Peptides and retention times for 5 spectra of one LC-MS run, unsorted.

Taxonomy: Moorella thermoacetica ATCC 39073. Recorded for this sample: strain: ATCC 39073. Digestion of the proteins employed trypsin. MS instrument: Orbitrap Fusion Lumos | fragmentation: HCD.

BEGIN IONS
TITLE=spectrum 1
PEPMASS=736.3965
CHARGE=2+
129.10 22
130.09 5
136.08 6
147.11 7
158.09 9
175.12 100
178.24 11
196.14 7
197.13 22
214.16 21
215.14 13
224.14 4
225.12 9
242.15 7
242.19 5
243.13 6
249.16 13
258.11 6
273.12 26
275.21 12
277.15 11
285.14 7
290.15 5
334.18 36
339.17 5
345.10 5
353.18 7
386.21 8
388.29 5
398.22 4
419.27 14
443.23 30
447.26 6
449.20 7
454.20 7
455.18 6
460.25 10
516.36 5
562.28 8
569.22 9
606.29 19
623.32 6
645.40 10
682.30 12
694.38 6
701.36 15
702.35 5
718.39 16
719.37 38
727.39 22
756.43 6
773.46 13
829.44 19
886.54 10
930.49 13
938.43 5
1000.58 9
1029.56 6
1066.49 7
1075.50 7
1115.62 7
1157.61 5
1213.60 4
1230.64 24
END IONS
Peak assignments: 129.10: y1-H2O, 130.09: y1-NH3, 147.11: y1, 214.16: a2, 224.14: b2-H2O, 225.12: b2-NH3, 242.15: b2, 275.21: y2, 339.17: b3-H2O, 345.10: internal DDN, 388.29: y3, 454.20: b4-H2O, 455.18: b4-NH3, 516.36: y4, 569.22: b5-NH3, 645.40: y5, 682.30: b6-NH3, 727.39: parent-H2O(2+), 756.43: y6-NH3, 773.46: y6, 886.54: y7, 938.43: b8-H2O, 1000.58: y8, 1066.49: b9-H2O, 1115.62: y9, 1213.60: y10-NH3, 1230.64: y10
Peptide matches:
1) QLDDNLQEQLKK, strong, 90%
Retention time: 35.4 min

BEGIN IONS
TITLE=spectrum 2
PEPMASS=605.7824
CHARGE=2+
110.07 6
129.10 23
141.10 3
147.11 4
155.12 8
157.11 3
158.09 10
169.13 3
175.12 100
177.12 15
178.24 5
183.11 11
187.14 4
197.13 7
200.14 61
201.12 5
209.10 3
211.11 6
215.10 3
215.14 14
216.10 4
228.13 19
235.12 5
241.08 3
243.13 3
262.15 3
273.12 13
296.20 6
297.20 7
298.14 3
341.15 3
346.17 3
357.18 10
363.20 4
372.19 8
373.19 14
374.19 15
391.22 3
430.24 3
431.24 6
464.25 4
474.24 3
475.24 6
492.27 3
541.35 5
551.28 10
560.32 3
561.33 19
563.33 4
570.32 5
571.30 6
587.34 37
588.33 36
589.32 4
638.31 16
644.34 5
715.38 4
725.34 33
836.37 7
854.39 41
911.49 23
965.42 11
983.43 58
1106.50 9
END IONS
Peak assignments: 157.11: y1-H2O, 158.09: y1-NH3, 175.12: y1, 200.14: a2, 211.11: b2-NH3, 215.14: internal LE-CO, 228.13: b2, 243.13: internal LE, 346.17: y3-NH3, 357.18: b3, 363.20: y3, 464.25: y4, 551.28: y5, 638.31: y6, 725.34: y7, 836.37: y8-H2O, 854.39: y8, 965.42: y9-H2O, 983.43: y9
Peptide matches:
1) NLEESSSTTSR, very strong, 99%
Retention time: 12.3 min

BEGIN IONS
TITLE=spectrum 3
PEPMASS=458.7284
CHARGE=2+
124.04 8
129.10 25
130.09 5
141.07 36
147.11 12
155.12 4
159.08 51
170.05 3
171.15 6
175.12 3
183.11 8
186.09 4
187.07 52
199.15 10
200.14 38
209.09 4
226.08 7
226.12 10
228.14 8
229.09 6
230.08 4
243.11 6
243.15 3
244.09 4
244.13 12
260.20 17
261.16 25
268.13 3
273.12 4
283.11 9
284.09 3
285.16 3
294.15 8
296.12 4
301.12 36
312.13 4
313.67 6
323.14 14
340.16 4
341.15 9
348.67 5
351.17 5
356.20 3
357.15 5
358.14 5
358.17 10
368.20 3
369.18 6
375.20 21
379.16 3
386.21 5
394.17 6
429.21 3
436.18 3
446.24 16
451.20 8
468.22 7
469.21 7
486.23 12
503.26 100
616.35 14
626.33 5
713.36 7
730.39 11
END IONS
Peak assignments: 129.10: y1-H2O, 130.09: y1-NH3, 147.11: y1, 159.08: a2, 186.09: internal AN, 187.07: b2, 200.14: internal NI-CO, 226.08: internal EN-H2O, 228.14: internal NI, 229.09: internal NN, 243.11: internal GAN, 243.15: y2-H2O, 244.09: internal EN, 244.13: y2-NH3, 261.16: y2, 273.12: a3, 283.11: b3-H2O, 284.09: b3-NH3, 285.16: internal NIG, 301.12: b3, 356.20: internal NIGA, 357.15: internal GANN, 358.17: y3-NH3, 375.20: y3, 429.21: y4-NH3, 446.24: y4, 486.23: y5-NH3, 503.26: y5, 616.35: y6, 713.36: y7-NH3, 730.39: y7
Peptide matches:
1) GENIGANNK, very strong, 99%
Retention time: 10.6 min

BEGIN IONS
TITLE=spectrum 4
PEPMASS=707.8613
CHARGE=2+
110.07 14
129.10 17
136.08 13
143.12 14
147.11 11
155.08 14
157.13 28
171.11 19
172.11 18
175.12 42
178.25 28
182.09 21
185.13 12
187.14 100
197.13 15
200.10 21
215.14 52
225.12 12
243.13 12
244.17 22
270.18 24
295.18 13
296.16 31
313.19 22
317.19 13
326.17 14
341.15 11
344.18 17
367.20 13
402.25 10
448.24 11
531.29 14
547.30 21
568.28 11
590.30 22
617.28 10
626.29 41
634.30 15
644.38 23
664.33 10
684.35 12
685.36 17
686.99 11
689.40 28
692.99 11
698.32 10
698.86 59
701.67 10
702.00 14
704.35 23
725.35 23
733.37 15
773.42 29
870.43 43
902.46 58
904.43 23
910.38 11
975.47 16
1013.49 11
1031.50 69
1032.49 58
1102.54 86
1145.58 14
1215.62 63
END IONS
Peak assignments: 172.11: a2, 175.12: y1, 182.09: b2-H2O, 200.10: b2, 295.18: b3-H2O, 296.16: b3-NH3, 313.19: b3, 367.20: b4-NH3, 402.25: y3, 531.29: y4, 644.38: y5, 698.86: parent-H2O(2+), 773.42: y6, 902.46: y7, 1013.49: b9, 1031.50: y8, 1102.54: y9, 1215.62: y10
Peptide matches:
1) QALAEEELENLR, very strong, 99%
Retention time: 69.3 min

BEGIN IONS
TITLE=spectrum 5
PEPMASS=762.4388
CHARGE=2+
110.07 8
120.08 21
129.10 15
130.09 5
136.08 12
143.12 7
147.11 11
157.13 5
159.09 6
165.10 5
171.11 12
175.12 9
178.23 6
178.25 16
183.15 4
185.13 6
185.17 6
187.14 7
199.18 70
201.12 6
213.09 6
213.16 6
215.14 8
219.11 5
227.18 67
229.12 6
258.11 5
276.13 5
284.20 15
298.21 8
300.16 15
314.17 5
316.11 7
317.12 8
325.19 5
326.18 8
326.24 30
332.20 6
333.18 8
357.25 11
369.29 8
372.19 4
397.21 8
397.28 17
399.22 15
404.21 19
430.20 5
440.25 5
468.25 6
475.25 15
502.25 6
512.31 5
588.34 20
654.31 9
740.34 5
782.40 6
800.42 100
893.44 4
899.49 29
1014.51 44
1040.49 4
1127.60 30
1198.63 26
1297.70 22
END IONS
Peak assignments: 129.10: y1-H2O, 130.09: y1-NH3, 143.12: internal VA-CO, 147.11: y1, 157.13: internal AL-CO, 171.11: internal VA, 185.13: internal AL, 185.17: internal IV-CO, 199.18: a2, 201.12: internal LD-CO, 213.09: internal PD, 213.16: internal IV, 227.18: b2, 229.12: internal LD, 258.11: internal AGE, 284.20: internal IVA, 300.16: internal ALD, 326.24: b3, 333.18: y3, 369.29: a4, 397.21: internal PDLA, 397.28: b4, 399.22: internal VALD, 404.21: y4, 468.25: internal PDLAA, 475.25: y5, 588.34: y6, 782.40: y8-H2O, 800.42: y8, 899.49: y9, 1014.51: y10, 1127.60: y11, 1198.63: y12, 1297.70: y13
Peptide matches:
1) IIVALDVPDLAAGEK, very strong, 99%
Retention time: 89.8 min